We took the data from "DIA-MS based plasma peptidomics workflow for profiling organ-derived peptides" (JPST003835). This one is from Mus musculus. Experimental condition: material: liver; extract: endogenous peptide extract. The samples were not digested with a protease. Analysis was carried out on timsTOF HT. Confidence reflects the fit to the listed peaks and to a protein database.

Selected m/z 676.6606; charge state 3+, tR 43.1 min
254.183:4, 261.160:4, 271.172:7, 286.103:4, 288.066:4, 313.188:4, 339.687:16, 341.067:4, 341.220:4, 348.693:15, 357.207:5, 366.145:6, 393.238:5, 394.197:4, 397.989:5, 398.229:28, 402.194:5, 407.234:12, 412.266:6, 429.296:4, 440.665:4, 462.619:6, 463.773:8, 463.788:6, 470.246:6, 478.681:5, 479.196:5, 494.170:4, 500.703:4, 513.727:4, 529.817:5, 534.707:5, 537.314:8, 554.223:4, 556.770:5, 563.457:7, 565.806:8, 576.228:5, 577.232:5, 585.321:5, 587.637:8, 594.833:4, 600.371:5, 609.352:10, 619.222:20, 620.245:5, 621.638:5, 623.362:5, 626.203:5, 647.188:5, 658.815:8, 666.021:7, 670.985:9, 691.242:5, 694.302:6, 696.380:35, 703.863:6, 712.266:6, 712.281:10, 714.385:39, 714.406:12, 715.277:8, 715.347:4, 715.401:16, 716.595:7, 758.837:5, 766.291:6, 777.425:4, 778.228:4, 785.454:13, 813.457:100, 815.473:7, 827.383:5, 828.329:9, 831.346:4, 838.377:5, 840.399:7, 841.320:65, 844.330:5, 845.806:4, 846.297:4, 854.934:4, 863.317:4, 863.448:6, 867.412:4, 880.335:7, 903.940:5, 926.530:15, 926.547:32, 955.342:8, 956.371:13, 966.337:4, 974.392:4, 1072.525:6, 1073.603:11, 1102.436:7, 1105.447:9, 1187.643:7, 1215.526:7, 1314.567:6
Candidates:
  NLLSQTGVLFMASFGEGEE-[Amidated] 90%
Chemical formula: C89H138N22O30S
Calculated monoisotopic mass: 2026.9670 Da
Precursor mass error: -3.5 ppm
Share of listed intensity explained: 26%
Protein: HECT-type E3 ubiquitin transferase (Herc1, E9PZP8)
Position in protein: 1851-1869
Species: Mus musculus
Observed mass: 2026.960 Da
Stretches of unproven order: N1-L3, S4-G7, M11-E19
Annotated peaks: b8 813.457 | b7 714.385 | b7-H2O 696.380 | b9 926.530 | a8 785.454 | b10 1073.603 | precursor-NH3+++ 670.985 | y11 1215.526 | y10 1102.436 | b3 341.220